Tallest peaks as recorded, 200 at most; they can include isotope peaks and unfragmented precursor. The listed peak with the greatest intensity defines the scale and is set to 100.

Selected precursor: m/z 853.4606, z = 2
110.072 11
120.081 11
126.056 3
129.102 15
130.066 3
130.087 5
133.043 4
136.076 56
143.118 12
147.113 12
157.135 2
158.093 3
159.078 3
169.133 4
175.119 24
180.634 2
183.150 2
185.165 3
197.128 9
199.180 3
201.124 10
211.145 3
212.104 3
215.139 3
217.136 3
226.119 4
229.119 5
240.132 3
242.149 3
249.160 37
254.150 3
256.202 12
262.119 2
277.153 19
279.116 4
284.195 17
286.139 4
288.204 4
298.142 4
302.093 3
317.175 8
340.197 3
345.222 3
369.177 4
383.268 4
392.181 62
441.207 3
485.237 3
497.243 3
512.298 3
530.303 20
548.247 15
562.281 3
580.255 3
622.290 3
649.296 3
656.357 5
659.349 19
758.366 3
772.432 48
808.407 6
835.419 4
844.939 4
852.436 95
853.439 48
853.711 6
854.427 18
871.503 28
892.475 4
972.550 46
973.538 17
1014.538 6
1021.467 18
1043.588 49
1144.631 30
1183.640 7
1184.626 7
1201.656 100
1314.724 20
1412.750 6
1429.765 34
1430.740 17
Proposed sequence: YLDLGTATVLENQLR
Confidence: very strong, 99%
Bonds covered: 12 of 14
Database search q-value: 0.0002
Organism: Apis mellifera
Order taken from the database: Y1-L2, N12-Q13
Annotated peaks:
136.076	imm Y
158.093	y1-NH3
159.078	internal-GT
175.119	y1
201.124	internal-TV
229.119	internal-LD
242.149	internal-QL
249.160	a2
277.153	b2
286.139	internal-DLG
288.204	y2
392.181	b3
485.237	internal-LENQ
512.298	y4-H2O
530.303	y4
562.281	b5
659.349	y5
772.432	y6
835.419	b8
844.939	precursor-NH3 2+
871.503	y7
972.550	y8
1043.588	y9
1144.631	y10
1183.640	y11-H2O
1184.626	y11-NH3
1201.656	y11
1314.724	y12
1412.750	y13-NH3
1429.765	y13

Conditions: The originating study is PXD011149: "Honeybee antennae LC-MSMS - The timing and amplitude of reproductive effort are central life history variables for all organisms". The sample derives from Apis mellifera. Protein cleavage by trypsin. Measured on Q Exactive.